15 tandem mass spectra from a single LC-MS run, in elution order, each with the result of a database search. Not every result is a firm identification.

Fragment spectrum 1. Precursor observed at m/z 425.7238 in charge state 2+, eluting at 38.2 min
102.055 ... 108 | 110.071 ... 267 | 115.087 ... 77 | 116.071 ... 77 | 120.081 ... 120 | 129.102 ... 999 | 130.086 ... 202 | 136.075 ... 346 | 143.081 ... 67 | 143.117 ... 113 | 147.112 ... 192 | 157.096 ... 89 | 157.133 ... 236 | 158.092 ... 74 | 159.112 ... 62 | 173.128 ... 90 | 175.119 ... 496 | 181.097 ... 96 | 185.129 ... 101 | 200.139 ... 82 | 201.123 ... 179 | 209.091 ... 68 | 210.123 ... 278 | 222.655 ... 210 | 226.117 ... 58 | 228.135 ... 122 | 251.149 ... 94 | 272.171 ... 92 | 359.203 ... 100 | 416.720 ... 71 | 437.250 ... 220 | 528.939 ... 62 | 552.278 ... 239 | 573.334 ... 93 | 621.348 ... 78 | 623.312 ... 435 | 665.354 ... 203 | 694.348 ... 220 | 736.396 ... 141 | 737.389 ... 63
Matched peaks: 175.119 is y1 +R, 437.250 is y3 +YV, 552.278 is y4 +D, 623.312 is y5 +A, 694.348 is y6 +A, 157.096 is b1 +[+27.9949]-K, 228.135 is b2 +A, 158.092 is y1-NH3, 210.123 is b2-H2O, 129.102 is a1, 200.139 is a2, 416.720 is precursor-H2O^2, 115.087 is int(AA-CO), 143.081 is int(AA), 136.075 is immonium Y
First choice: [+27.9949]-KAADYVR [0.75] or K[+27.9949]AADYVR [0.15]
The peaks do not settle the modification site.
From protein: Mitochondrial pyruvate carrier 1 (Mpc1, P63030); Protein positions: 8-14; Taxon: Mus musculus; Measured neutral mass: 849.433 Da

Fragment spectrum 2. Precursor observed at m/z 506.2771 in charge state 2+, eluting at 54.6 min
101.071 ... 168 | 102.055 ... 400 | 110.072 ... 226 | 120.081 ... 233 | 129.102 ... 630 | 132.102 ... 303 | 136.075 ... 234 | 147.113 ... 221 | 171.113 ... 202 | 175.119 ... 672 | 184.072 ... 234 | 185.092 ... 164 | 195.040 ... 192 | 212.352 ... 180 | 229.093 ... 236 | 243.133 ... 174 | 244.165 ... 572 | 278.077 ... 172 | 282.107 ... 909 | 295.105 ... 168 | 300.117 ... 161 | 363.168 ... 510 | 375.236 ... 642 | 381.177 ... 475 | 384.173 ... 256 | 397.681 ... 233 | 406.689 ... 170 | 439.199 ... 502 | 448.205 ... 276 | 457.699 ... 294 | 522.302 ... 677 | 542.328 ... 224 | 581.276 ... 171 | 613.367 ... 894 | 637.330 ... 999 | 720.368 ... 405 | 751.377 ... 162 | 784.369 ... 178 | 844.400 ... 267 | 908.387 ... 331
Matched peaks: 147.113 is y1 +K, 244.165 is y2 +P, 542.328 is y5 +VAQ, 613.367 is y6 +A, 300.117 is b3 +[+27.9949]-SPS, 129.102 is y1-H2O, 282.107 is b3-H2O, 381.177 is b4-H2O, 185.092 is a2, 101.071 is immonium Q
First choice: [+27.9949]-SPSVAVAQPK [0.55] or SPS[+27.9949]VAVAQPK [0.30]
The peaks do not settle the modification site.
From protein: Electrogenic aspartate/glutamate antiporter SLC25A12, mitochondrial (Slc25a12, Q8BH59); Protein positions: 662-671; Taxon: Mus musculus; Measured neutral mass: 1010.540 Da

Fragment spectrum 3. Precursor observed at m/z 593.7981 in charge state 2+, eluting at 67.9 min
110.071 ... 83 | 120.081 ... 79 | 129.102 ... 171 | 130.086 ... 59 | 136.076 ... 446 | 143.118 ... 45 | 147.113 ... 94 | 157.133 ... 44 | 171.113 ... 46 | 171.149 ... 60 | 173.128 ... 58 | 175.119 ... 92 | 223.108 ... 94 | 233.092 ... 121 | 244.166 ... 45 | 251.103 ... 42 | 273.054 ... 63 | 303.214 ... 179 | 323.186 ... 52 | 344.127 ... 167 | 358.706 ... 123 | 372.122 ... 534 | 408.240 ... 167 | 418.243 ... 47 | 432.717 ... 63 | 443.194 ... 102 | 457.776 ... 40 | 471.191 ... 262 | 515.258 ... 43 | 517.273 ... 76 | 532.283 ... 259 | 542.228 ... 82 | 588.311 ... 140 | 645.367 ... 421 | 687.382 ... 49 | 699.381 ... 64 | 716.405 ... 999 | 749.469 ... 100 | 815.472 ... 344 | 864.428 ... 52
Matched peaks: 147.113 is y1 +K, 303.214 is y2 +R, 418.243 is y3 +D, 532.283 is y4 +N, 645.367 is y5 +L, 323.186 is y5^2, 716.405 is y6 +A, 358.706 is y6^2, 815.472 is y7 +V, 408.240 is y7^2, 457.776 is y8^2 +V, 273.054 is b2 +C[+39.9949]E, 372.122 is b3 +V, 471.191 is b4 +V, 542.228 is b5 +A, 129.102 is y1-H2O, 130.086 is y1-NH3, 515.258 is y4-NH3, 699.381 is y6-NH3, 344.127 is a3, 443.194 is a4, 143.118 is int(VA-CO), 171.113 is int(VA)
First choice: C[+39.9949]EVVALNDRK [0.75]
Measured neutral mass: 1185.582 Da

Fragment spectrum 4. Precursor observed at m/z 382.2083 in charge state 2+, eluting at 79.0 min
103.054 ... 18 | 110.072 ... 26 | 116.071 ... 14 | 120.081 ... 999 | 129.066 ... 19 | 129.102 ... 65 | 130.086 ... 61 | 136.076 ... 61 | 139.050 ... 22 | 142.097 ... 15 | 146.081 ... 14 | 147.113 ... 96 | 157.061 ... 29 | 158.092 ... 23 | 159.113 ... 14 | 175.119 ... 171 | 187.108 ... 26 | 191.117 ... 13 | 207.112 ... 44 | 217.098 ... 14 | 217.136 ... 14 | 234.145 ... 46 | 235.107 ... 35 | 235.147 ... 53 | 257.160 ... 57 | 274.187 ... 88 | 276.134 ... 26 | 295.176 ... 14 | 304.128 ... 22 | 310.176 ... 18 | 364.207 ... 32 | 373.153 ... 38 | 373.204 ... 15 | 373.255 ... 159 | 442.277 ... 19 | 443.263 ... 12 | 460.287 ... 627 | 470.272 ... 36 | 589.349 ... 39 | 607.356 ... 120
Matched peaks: 175.119 is y1 +R, 274.187 is y2 +V, 373.255 is y3 +V, 460.287 is y4 +S, 607.356 is y5 +F, 157.061 is b2 +[+27.9949]-GA, 304.128 is b3 +F, 158.092 is y1-NH3, 257.160 is y2-NH3, 442.277 is y4-H2O, 443.263 is y4-NH3, 589.349 is y5-H2O, 295.176 is y5-H2O^2, 139.050 is b2-H2O, 373.153 is b4-H2O, 129.066 is a2, 276.134 is a3, 373.204 is precursor-H2O^2, 159.113 is int(SV-CO), 187.108 is int(SV), 207.112 is int(FS-CO), 217.098 is int(FS-H2O), 235.107 is int(FS), 120.081 is immonium F
First choice: [+27.9949]-GAFSVVR [0.90]
Chemical formula: C34H54N10O10; Backbone bonds with an ion: 5 of 6; Measured neutral mass: 762.402 Da

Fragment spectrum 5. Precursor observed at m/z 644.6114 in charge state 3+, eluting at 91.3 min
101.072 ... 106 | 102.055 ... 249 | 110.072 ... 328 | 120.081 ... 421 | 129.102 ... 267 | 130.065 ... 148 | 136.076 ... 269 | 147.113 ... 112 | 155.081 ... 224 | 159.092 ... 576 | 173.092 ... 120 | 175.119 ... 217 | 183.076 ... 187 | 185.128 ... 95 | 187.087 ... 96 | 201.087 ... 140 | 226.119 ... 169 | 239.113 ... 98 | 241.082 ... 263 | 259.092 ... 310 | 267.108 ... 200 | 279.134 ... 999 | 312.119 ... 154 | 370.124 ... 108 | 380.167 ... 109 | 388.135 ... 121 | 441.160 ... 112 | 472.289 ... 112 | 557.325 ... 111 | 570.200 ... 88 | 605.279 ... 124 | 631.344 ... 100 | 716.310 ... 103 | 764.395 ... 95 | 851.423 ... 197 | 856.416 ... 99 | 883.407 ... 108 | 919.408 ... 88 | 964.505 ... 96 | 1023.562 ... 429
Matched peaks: 279.134 is y2 +PY, 883.407 is y7, 201.087 is b2 +EA, 183.076 is b2-H2O, 312.119 is b3-H2O, 441.160 is b4-H2O, 570.200 is b5-H2O, 102.055 is a1, 173.092 is a2, 226.119 is int(PQ), 241.082 is int(EE-H2O), 259.092 is int(EE), 370.124 is int(EEE-H2O), 380.167 is int(NQH), 388.135 is int(EEE), 101.072 is immonium Q, 110.072 is immonium H, 120.081 is immonium F, 136.076 is immonium Y, 159.092 is immonium W
First choice: EAEEEFWQNQHPQPY [0.60]
Measured neutral mass: 1930.812 Da

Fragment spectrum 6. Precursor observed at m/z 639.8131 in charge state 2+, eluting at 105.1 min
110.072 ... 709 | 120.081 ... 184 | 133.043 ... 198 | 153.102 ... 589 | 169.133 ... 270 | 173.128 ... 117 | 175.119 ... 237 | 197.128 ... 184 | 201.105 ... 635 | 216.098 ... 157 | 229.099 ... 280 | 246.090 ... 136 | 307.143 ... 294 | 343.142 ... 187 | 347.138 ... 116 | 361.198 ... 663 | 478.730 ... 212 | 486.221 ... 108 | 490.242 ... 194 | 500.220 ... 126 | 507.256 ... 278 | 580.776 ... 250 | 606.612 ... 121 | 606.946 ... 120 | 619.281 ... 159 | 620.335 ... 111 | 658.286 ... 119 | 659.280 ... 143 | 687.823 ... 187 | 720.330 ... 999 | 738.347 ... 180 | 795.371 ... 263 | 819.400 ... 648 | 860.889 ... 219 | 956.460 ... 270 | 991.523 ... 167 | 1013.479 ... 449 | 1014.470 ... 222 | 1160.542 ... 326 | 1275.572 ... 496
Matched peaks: 307.143 is y2 +C[+57.0215]K, 507.256 is y4 +SI, 620.335 is y5 +L, 991.523 is y9, 659.280 is b6, 133.043 is immonium C(cam)
First choice: [+27.9949]-VC[+57.0215]GSNLLSIC[+57.0215]K [0.40]
Measured neutral mass: 1277.612 Da

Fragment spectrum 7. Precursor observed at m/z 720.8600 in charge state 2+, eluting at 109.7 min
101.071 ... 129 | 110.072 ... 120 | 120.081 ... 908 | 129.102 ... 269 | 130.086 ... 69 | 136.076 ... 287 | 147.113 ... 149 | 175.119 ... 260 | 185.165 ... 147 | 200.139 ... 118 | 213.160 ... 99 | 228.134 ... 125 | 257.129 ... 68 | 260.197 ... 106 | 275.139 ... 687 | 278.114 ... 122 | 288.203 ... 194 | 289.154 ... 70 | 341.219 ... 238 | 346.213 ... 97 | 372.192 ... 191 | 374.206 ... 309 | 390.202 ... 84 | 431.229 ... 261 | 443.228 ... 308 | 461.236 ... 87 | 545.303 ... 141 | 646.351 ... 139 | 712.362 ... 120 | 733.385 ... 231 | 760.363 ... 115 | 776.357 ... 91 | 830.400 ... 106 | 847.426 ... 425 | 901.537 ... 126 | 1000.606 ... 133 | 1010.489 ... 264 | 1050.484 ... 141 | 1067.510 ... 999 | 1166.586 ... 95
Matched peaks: 175.119 is y1 +R, 288.203 is y2 +L, 545.303 is y5 +GAE, 646.351 is y6 +T, 733.385 is y7 +S, 847.426 is y8 +N, 1010.489 is y9 +Y, 1067.510 is y10 +G, 1166.586 is y11 +V, 275.139 is b2 +[+27.9949]-VF, 374.206 is b3 +V, 431.229 is b4 +G, 830.400 is y8-NH3, 1050.484 is y10-NH3, 257.129 is b2-H2O, 346.213 is a3, 278.114 is int(YN), 120.081 is immonium F, 136.076 is immonium Y
First choice: [+27.9949]-VFVGYNSTGAELR [0.90]
Chemical formula: C64H97N17O21; Backbone bonds with an ion: 9 of 12; From protein: Synaptotagmin-1 (Syt1, P46096); Protein positions: 376-388; Taxon: Mus musculus; Measured neutral mass: 1439.705 Da

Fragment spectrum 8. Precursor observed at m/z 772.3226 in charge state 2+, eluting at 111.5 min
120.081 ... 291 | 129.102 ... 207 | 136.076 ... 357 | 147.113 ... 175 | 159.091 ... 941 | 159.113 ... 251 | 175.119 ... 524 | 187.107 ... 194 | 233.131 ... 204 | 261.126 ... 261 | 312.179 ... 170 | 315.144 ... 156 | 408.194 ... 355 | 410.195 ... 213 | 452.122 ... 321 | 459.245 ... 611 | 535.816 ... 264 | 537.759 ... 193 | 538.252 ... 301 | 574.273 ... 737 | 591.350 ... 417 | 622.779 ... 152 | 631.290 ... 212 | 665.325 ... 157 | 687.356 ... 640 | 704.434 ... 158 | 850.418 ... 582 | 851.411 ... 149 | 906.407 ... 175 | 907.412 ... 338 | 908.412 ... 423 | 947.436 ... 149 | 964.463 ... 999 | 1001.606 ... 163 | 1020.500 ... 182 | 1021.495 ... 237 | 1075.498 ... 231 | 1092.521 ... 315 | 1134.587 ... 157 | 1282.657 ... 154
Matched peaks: 175.119 is y1 +R, 312.179 is y2 +H, 459.245 is y3 +F, 574.273 is y4 +D, 687.356 is y5 +L, 850.418 is y6 +Y, 964.463 is y7 +N, 1092.521 is y8 +Q, 452.122 is b3 +NC[+47.9847]W, 947.436 is y7-NH3, 1075.498 is y8-NH3, 537.759 is y8-H2O^2, 538.252 is y8-NH3^2, 631.290 is y9-NH3^2, 315.144 is int(WQ), 120.081 is immonium F, 136.076 is immonium Y, 159.091 is immonium W
First choice: NC[+47.9847]WQNYLDFHR [0.85]
Chemical formula: C67H90N20O21S; Backbone bonds with an ion: 8 of 10; From protein: Cytochrome c oxidase subunit 6B1 (Cox6b1, P56391); Protein positions: 29-39; Taxon: Mus musculus; Measured neutral mass: 1542.631 Da

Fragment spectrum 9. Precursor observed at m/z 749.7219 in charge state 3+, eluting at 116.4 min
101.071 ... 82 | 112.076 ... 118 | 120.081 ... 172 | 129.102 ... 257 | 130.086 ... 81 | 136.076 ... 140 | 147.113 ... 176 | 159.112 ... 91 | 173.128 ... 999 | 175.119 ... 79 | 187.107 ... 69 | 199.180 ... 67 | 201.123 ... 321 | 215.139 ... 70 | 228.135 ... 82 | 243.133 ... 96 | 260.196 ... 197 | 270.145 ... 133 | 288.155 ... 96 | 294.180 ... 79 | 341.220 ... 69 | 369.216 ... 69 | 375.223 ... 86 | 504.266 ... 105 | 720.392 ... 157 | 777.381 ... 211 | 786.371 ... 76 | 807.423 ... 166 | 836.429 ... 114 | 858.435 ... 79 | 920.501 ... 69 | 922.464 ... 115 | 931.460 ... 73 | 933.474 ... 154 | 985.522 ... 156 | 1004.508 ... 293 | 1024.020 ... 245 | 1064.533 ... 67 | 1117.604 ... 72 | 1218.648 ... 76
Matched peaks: 147.113 is y1 +K, 260.196 is y2 +L, 375.223 is y3 +D, 504.266 is y4 +E, 777.381 is y6 +C[+57.0215]I, 933.474 is y7 +K[+27.9949], 1004.508 is y8 +A, 1117.604 is y9 +I, 1218.648 is y10 +T, 1024.020 is y17^2, 201.123 is b2 +SI, 288.155 is b3 +S, 129.102 is y1-H2O, 130.086 is y1-NH3, 858.435 is y14-NH3^2, 922.464 is y15-NH3^2, 270.145 is b3-H2O, 369.216 is b4-H2O, 173.128 is a2, 159.112 is int(SV-CO), 187.107 is int(SV), 215.139 is int(TI), 228.135 is int(VQ), 243.133 is int(IE), 341.220 is int(IAK[+27.9949]), 101.071 is immonium Q
First choice: SISVQQEKETIAK[+27.9949]C[+57.0215]IEDLK [0.90]
Chemical formula: C95H163N25O35S; Backbone bonds with an ion: 11 of 18; From protein: ATP synthase peripheral stalk subunit b, mitochondrial (Atp5pb, Q9CQQ7); Protein positions: 226-244; Taxon: Mus musculus; Measured neutral mass: 2246.144 Da

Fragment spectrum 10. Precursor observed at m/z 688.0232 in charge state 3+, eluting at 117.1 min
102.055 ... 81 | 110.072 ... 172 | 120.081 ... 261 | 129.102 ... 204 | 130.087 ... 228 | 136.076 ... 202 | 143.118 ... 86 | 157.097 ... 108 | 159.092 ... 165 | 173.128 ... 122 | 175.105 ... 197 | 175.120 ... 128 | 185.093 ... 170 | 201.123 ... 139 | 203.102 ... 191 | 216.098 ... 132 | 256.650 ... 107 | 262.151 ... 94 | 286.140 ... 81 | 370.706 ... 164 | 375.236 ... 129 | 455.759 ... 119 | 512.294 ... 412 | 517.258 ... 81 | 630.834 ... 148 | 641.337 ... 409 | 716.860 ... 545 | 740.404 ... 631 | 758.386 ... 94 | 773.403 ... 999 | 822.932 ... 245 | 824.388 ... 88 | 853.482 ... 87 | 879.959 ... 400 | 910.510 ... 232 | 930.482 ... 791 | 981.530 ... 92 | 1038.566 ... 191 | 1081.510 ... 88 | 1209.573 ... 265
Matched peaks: 175.120 is y1 +R, 262.151 is y2 +S, 375.236 is y3 +L, 512.294 is y4 +H, 256.650 is y4^2, 641.337 is y5 +E, 740.404 is y6 +V, 370.706 is y6^2, 853.482 is y7 +I, 910.510 is y8 +G, 455.759 is y8^2, 1038.566 is y10 +GA, 716.860 is y14^2, 773.403 is y15^2 +L, 822.932 is y16^2 +V, 879.959 is y17^2 +N, 930.482 is y18^2 +T, 203.102 is b2 +TT, 517.258 is b5 +TNV, 1081.510 is b11, 1209.573 is b13 +AG, 185.093 is b2-H2O, 286.140 is b3-H2O, 175.105 is a2, 173.128 is int(SL-CO), 201.123 is int(SL), 216.098 is int(TN), 102.055 is immonium E, 110.072 is immonium H
First choice: TTTNVLGDSLGAGIVEHLSR with a sodium ion in place of a proton (+21.982 Da) (unlocalised) [0.90]
From protein: Excitatory amino acid transporter 1 (Slc1a3, P56564); Protein positions: 480-499; Taxon: Mus musculus; Measured neutral mass: 2061.048 Da

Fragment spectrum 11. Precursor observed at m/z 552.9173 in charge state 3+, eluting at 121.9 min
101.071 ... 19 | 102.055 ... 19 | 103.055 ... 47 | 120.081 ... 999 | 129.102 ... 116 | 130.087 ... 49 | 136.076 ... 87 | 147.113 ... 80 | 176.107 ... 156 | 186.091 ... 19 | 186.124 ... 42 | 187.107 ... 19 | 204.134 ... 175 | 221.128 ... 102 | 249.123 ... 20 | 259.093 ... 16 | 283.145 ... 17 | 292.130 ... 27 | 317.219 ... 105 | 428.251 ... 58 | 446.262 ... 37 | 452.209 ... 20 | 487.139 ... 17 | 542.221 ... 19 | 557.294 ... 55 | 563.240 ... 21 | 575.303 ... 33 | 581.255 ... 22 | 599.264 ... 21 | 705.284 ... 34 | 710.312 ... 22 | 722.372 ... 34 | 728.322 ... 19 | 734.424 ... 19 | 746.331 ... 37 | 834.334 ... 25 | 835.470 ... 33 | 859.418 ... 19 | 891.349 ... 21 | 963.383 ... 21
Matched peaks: 147.113 is y1 +K, 204.134 is y2 +G, 317.219 is y3 +L, 446.262 is y4 +E, 599.264 is y5 +E[+23.9581], 746.331 is y6 +F, 859.418 is y7 +L, 249.123 is b2 +FT, 129.102 is y1-H2O, 130.087 is y1-NH3, 186.124 is y2-H2O, 187.107 is y2-NH3, 428.251 is y4-H2O, 581.255 is y5-H2O, 728.322 is y6-H2O, 221.128 is a2, 259.093 is int(EE), 292.130 is int(YQ), 542.221 is int(QLFE[+23.9581]), 101.071 is immonium Q, 102.055 is immonium E, 120.081 is immonium F, 136.076 is immonium Y
First choice: FTEEYQLFEELGK with an aluminium ion in place of three protons (+23.958 Da) (unlocalised) [0.90]
From protein: Calcium/calmodulin-dependent protein kinase type II subunit alpha (Camk2a, P11798); Protein positions: 9-21; Taxon: Mus musculus; Measured neutral mass: 1655.730 Da

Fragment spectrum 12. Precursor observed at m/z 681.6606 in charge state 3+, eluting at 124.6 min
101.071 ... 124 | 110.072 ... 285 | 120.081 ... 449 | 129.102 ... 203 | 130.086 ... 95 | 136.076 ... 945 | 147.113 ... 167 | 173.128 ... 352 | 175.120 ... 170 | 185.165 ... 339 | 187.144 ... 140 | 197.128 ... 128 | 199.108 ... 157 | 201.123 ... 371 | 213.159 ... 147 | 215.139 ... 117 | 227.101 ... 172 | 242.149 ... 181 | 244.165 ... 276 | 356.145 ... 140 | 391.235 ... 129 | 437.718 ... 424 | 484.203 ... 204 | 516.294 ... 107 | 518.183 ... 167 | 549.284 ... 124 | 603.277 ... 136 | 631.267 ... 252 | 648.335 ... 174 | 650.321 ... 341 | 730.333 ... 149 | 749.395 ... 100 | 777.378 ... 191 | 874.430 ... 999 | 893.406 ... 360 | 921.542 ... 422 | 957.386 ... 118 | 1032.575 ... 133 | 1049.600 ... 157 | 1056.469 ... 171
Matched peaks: 147.113 is y1 +K, 244.165 is y2 +P, 391.235 is y3 +F, 648.335 is y5 +EQ, 777.378 is y6 +E, 874.430 is y7 +P, 437.718 is y7^2, 213.159 is b2 +VL, 730.333 is b6, 1056.469 is b8 +YY, 129.102 is y1-H2O, 130.086 is y1-NH3, 185.165 is a2, 199.108 is int(PE-CO), 227.101 is int(PE), 356.145 is int(PEE), 484.203 is int(PEEQ), 518.183 is int(GFC[+57.0215]H[+15.9949]), 101.071 is immonium Q, 110.072 is immonium H, 120.081 is immonium F, 136.076 is immonium Y
First choice: VLGFC[+57.0215]H[+15.9949]YYLPEEQFPK [0.70]
Measured neutral mass: 2041.960 Da

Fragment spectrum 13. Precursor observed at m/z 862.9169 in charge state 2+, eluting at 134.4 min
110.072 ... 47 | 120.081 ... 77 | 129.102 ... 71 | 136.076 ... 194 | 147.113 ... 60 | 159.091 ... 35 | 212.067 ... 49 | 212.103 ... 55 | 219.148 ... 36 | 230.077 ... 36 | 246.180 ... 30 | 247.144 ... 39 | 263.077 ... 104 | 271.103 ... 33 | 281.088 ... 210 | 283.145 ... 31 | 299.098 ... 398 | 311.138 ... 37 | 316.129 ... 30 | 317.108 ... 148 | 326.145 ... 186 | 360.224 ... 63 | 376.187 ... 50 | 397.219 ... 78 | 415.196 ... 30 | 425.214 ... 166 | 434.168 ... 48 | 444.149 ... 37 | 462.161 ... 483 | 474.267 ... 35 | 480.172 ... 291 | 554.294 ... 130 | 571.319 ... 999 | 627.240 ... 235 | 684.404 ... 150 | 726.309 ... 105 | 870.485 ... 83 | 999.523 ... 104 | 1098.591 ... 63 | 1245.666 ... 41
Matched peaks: 147.113 is y1 +K, 246.180 is y2 +V, 360.224 is y3 +N, 474.267 is y4 +N, 571.319 is y5 +P, 684.404 is y6 +I, 870.485 is y7 +W, 999.523 is y8 +E, 1098.591 is y9 +V, 1245.666 is y10 +F, 230.077 is b2 +[+27.9949]-NS, 317.108 is b3 +S, 480.172 is b4 +Y, 627.240 is b5 +F, 726.309 is b6 +V, 129.102 is y1-H2O, 554.294 is y5-NH3, 212.067 is b2-H2O, 299.098 is b3-H2O, 462.161 is b4-H2O, 212.103 is int(PN), 219.148 is int(FV-CO), 247.144 is int(FV), 283.145 is int(YF-CO), 311.138 is int(YF), 316.129 is int(EW), 326.145 is int(PNN), 376.187 is int(FVE), 415.196 is int(VEW), 425.214 is int(PNNV), 120.081 is immonium F, 136.076 is immonium Y, 159.091 is immonium W
First choice: [+27.9949]-NSSYFVEWIPNNVK [0.90]
Chemical formula: C80H113N19O24; Backbone bonds with an ion: 12 of 13; Measured neutral mass: 1723.819 Da

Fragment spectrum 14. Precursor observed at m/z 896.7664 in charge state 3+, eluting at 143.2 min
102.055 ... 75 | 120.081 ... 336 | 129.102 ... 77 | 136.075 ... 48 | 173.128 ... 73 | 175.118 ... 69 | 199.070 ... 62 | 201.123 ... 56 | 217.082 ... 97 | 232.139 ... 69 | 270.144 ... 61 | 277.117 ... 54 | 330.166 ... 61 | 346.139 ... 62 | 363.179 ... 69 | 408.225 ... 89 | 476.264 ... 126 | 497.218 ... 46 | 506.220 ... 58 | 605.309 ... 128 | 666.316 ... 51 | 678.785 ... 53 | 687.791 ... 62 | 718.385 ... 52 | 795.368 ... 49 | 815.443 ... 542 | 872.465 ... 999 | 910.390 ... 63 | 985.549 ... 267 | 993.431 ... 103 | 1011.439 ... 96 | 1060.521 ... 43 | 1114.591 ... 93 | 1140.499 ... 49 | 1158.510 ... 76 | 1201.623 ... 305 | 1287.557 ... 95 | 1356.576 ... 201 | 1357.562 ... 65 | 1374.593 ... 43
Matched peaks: 175.118 is y1 +R, 232.139 is y2 +G, 363.179 is y3 +M, 476.264 is y4 +L, 605.309 is y5 +E, 718.385 is y6 +L, 815.443 is y7 +P, 408.225 is y7^2, 872.465 is y8 +G, 985.549 is y9 +L, 1114.591 is y10 +E, 1201.623 is y11 +S, 277.117 is b5^2, 666.316 is b6 +I, 795.368 is b7 +E, 910.390 is b8 +D, 1011.439 is b9 +T, 506.220 is b9^2, 1158.510 is b10 +F, 1287.557 is b11 +E, 1374.593 is b12 +S, 687.791 is b12^2, 993.431 is b9-H2O, 497.218 is b9-H2O^2, 1060.521 is b10-H3PO4, 1140.499 is b10-H2O, 1356.576 is b12-H2O, 1357.562 is b12-NH3, 678.785 is b12-H2O^2, 173.128 is int(LS-CO), 199.070 is int(DT-H2O), 201.123 is int(LS), 217.082 is int(DT), 330.166 is int(SIE), 102.055 is immonium E, 120.081 is immonium F
First choice: KGS[+79.9663]LSIEDTFESISELGPLELMGR [0.55] or KGSLS[+79.9663]IEDTFESISELGPLELMGR [0.40]
The peaks do not settle the modification site.
From protein: Synaptotagmin-12 (Syt12, Q920N7); Protein positions: 95-118; Taxon: Mus musculus; Measured neutral mass: 2687.277 Da

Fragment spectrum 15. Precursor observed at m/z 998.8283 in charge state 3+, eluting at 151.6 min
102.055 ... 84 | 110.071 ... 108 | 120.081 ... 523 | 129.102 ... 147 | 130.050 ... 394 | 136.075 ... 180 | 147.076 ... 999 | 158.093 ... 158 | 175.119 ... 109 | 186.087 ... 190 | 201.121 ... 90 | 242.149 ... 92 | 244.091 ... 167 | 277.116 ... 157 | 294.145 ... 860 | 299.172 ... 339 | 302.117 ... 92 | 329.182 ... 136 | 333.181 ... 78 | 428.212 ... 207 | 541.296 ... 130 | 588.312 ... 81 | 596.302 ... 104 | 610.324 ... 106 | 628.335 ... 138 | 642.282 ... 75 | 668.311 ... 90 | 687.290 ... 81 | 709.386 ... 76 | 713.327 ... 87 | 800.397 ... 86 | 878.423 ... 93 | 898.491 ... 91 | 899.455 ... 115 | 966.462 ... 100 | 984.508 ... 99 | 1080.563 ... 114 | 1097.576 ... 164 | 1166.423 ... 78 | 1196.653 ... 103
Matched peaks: 147.076 is y1 +Q, 294.145 is y2 +F, 186.087 is b2 +NA, 299.172 is b3 +I, 428.212 is b4 +E, 541.296 is b5 +L, 628.335 is b6 +S, 984.508 is b9 +VEQ, 1097.576 is b10 +L, 1196.653 is b11 +V, 130.050 is y1-NH3, 277.116 is y2-NH3, 610.324 is b6-H2O, 709.386 is b7-H2O, 1080.563 is b10-NH3, 158.093 is a2, 201.121 is int(LS), 242.149 is int(QL), 244.091 is int(NE), 329.182 is int(INT), 102.055 is immonium E, 120.081 is immonium F
First choice: NAIELSVEQLVNEM[+15.9949]VSEDNQINTLFQ picked at isotope +1 [0.75] or NAIELSVEQLVNEM[+15.9949]VSEDNQIN[+0.9840]TLFQ [0.05]
The 1 Da shift has two readings: isotope or deamidation.
Measured neutral mass: 2993.463 Da (M+1 peak)

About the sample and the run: Species sampled: Mus musculus. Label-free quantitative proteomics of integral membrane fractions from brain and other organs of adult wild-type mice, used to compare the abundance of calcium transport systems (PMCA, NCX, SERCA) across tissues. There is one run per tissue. Recorded for this sample: genotype: wild type; material: forebrain; extract: integral membrane fraction (carbonate-extracted); time: adult. Proteolysis was carried out with trypsin.